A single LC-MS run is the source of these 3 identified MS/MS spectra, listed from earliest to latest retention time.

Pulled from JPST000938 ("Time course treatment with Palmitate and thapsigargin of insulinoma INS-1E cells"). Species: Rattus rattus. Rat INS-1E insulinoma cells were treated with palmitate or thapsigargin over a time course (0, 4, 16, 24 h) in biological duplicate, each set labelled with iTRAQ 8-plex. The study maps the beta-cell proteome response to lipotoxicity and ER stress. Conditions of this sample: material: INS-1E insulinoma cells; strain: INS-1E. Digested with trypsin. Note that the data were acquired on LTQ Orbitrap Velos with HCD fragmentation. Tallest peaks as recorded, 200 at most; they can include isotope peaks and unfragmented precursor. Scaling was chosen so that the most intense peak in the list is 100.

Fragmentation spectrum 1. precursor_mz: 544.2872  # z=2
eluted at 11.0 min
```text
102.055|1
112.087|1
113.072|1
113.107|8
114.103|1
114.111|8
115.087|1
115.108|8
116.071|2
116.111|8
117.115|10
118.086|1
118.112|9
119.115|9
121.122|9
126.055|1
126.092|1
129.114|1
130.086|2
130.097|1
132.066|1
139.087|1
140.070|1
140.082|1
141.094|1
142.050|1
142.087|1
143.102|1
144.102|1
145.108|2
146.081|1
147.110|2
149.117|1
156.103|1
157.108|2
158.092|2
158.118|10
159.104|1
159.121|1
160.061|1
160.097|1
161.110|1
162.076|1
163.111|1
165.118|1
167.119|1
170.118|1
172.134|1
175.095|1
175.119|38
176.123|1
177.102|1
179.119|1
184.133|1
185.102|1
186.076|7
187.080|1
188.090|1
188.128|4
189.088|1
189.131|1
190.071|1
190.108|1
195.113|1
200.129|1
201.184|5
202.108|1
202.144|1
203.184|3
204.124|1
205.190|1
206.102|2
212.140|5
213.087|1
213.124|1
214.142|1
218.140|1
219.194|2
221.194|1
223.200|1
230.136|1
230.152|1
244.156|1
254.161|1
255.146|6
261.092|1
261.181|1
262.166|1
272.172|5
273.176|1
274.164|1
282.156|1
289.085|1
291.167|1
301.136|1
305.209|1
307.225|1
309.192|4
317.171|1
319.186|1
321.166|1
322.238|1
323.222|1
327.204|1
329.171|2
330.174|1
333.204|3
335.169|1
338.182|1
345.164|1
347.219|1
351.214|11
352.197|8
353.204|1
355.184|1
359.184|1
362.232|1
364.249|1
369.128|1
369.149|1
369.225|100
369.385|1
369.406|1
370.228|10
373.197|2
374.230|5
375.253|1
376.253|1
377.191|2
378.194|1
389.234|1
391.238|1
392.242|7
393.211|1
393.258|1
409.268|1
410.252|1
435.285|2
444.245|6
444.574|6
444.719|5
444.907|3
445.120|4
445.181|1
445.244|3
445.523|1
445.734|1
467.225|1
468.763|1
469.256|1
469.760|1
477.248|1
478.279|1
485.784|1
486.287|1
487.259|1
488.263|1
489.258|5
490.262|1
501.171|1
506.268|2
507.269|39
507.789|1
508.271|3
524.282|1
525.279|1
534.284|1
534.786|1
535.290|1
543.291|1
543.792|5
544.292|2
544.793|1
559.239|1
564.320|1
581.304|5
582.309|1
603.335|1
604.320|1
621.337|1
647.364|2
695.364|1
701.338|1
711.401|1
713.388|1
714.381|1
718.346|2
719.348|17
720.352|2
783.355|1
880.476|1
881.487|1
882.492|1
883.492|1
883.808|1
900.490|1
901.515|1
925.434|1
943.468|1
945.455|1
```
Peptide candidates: {"[iTRAQ8plex]-SDPDPPR": 0.99}
Chemical formula: C39[13C]7H74N13[15N]O16; Explained intensity: 66%; Backbone bonds with an ion: 6 of 6
Marked peaks: 112.087 R-NH3 immonium | 113.107 reporter | 114.103 reporter | 114.111 reporter | 115.108 reporter | 116.111 reporter | 117.115 reporter | 118.112 reporter | 119.115 reporter | 121.122 reporter | 129.114 R immonium | 157.108 y1-H2O | 158.092 y1-NH3 | 167.119 internal-PP-CO | 175.119 y1 | 176.123 y1 iso1 | 195.113 internal-PP | 213.087 internal-DP | 254.161 y2-H2O | 255.146 y2-NH3 | 272.172 y2 | 273.176 y2 iso1 | 305.209 cleaved tag | 351.214 y3-H2O | 352.197 y3-NH3 | 353.204 y3-NH3 iso1 | 364.249 a1 | 369.225 y3 | 370.228 y3 iso1 | 392.242 b1 | 467.225 y4-NH3 | 489.258 b2-H2O | 490.262 b2-H2O iso1 | 507.269 b2 | 508.271 b2 iso1 | 544.292 precursor^2 | 544.793 precursor^2 iso1 | 581.304 y5 | 582.309 y5 iso1 | 604.320 b3 | 701.338 b4-H2O | 719.348 b4 | 720.352 b4 iso1

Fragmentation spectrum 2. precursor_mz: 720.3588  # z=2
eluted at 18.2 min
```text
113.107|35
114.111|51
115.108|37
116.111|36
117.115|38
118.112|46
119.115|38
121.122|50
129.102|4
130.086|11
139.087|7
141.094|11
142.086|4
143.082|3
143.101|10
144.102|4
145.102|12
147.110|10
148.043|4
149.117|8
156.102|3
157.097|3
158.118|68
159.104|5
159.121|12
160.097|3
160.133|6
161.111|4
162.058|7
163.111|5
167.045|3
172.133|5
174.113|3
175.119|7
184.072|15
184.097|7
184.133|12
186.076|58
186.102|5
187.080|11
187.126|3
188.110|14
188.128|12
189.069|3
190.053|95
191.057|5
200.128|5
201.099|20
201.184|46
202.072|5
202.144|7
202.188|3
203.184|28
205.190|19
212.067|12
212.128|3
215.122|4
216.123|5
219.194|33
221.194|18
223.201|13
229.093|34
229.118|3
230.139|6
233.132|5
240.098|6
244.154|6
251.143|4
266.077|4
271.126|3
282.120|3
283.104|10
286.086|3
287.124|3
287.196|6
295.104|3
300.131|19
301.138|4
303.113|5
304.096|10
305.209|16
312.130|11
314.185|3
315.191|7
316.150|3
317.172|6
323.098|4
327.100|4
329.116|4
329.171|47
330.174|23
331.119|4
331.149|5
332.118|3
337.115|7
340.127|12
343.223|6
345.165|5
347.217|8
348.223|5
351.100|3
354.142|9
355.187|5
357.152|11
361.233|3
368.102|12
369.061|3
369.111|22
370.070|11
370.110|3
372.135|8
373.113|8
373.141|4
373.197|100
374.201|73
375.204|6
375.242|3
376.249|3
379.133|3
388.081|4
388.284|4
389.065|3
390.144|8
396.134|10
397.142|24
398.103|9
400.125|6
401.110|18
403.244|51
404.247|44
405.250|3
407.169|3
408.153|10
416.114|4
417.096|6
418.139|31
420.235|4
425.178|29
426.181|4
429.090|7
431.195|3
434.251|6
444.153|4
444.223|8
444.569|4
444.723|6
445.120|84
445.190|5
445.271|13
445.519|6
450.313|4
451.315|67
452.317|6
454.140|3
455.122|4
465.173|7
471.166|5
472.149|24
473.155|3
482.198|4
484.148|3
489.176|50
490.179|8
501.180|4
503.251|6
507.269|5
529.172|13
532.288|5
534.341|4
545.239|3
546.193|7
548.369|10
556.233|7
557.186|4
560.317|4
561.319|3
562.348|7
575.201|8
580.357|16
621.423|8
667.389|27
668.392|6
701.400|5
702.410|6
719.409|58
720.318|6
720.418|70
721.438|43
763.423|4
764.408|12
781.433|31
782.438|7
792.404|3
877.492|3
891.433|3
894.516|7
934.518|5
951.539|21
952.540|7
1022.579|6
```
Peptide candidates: {"[Acetyl]-M[Oxidation]NNAGLNSEK[iTRAQ8plex]": 0.99}
Chemical formula: C51[13C]7H98N17[15N]O22S; Explained intensity: 36%; Backbone bonds with an ion: 9 of 9
Marked peaks: 113.107 reporter | 114.111 reporter | 115.108 reporter | 116.111 reporter | 117.115 reporter | 118.112 reporter | 119.115 reporter | 121.122 reporter | 162.058 a1 | 190.053 b1 | 191.057 b1 iso1 | 240.098 b2-CH4SO | 286.086 b2-H2O | 300.131 internal-NNA | 301.138 internal-NNA iso1 | 304.096 b2 | 305.209 cleaved tag | 331.119 internal-NSE | 354.142 b3-CH4SO | 357.152 internal-NNAG | 390.144 a3 | 400.125 b3-H2O | 401.110 b3-NH3 | 418.139 b3 | 425.178 b4-CH4SO | 426.181 b4-CH4SO iso1 | 451.315 y1 | 452.317 y1 iso1 | 471.166 b4-H2O | 472.149 b4-NH3 | 473.155 b4-NH3 iso1 | 482.198 b5-CH4SO | 489.176 b4 | 490.179 b4 iso1 | 529.172 b5-NH3 | 546.193 b5 | 562.348 y2-H2O | 580.357 y2 | 667.389 y3 | 668.392 y3 iso1 | 763.423 y4-H2O | 764.408 y4-NH3 | 781.433 y4 | 782.438 y4 iso1 | 877.492 y5-NH3 | 894.516 y5 | 934.518 y6-NH3 | 951.539 y6 | 952.540 y6 iso1 | 1022.579 y7

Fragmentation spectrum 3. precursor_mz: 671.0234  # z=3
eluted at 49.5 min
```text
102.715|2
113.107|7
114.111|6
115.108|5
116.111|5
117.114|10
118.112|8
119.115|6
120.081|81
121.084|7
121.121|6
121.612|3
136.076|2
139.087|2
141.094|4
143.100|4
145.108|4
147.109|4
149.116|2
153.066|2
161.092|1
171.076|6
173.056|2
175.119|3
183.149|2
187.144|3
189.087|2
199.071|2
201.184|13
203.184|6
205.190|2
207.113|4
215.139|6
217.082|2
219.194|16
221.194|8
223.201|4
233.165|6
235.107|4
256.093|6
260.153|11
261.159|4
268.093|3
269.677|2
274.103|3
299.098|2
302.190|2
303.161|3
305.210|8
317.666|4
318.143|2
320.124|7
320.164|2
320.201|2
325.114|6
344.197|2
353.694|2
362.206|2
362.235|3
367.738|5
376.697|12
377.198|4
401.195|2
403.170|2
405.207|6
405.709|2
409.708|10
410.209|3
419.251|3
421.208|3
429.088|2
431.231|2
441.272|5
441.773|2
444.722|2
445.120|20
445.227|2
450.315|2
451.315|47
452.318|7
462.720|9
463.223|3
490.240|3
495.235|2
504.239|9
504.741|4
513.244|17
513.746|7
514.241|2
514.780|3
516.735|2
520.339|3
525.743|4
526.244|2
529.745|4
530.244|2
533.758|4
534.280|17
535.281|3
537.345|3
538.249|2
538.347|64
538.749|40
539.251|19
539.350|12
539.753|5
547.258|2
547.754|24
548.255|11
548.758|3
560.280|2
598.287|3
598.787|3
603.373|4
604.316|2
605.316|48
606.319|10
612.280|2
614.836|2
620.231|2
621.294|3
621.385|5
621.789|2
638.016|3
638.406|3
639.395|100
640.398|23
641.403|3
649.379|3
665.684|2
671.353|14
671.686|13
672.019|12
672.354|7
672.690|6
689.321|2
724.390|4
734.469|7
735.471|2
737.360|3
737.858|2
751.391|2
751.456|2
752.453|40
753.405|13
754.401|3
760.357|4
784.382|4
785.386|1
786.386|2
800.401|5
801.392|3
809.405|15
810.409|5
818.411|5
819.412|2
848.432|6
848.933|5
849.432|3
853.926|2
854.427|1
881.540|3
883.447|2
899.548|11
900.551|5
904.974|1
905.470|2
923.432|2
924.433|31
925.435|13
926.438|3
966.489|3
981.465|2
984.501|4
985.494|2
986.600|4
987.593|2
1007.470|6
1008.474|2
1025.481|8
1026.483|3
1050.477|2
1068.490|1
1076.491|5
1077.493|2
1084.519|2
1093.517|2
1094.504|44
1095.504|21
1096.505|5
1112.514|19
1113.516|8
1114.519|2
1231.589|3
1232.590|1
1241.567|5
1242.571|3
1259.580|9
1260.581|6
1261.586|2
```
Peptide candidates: {"[iTRAQ8plex]-GGDAFGDTSFLTSK[iTRAQ8plex]": 0.99}
Chemical formula: C75[13C]14H139N21[15N]2O29; Explained intensity: 51%; Backbone bonds with an ion: 12 of 13
Marked peaks: 113.107 reporter | 114.111 reporter | 115.108 reporter | 116.111 reporter | 117.114 reporter | 118.112 reporter | 119.115 reporter | 121.121 reporter | 161.092 internal-TS-CO | 171.076 internal-TS-H2O | 173.056 internal-GD | 187.144 internal-LT-CO | 189.087 internal-TS | 199.071 internal-DT-H2O | 207.113 internal-SF-CO | 215.139 internal-LT | 217.082 internal-DT | 233.165 internal-FL-CO | 235.107 internal-SF | 256.093 internal-GDT-H2O | 261.159 internal-FL | 269.677 y2^2 | 274.103 internal-GDT | 305.210 cleaved tag | 320.124 internal-FGD | 320.201 y3^2 | 344.197 internal-FLT-H2O | 362.206 internal-FLT | 362.235 b1 | 367.738 y4-H2O^2 | 419.251 b2 | 441.272 y5-H2O^2 | 441.773 y5-H2O^2 iso1 | 451.315 y1 | 452.318 y1 iso1 | 520.339 y2-H2O | 534.280 b3 | 535.281 b3 iso1 | 538.347 y2 | 539.350 y2 iso1 | 605.316 b4 | 606.319 b4 iso1 | 621.385 y3-H2O | 639.395 y3 | 640.398 y3 iso1 | 641.403 y3 iso2 | 734.469 y4-H2O | 735.471 y4-H2O iso1 | 809.405 b6 | 810.409 b6 iso1 | 881.540 y5-H2O | 899.548 y5 | 900.551 y5 iso1 | 924.433 b7 | 925.435 b7 iso1 | 926.438 b7 iso2 | 1007.470 b8-H2O | 1008.474 b8-H2O iso1 | 1025.481 b8 | 1026.483 b8 iso1 | 1084.519 a9 | 1094.504 b9-H2O | 1095.504 b9-H2O iso1 | 1096.505 b9-H2O iso2 | 1112.514 b9 | 1113.516 b9 iso1 | 1114.519 b9 iso2 | 1231.589 a10 | 1232.590 a10 iso1 | 1241.567 b10-H2O | 1242.571 b10-H2O iso1 | 1259.580 b10 | 1260.581 b10 iso1 | 1261.586 b10 iso2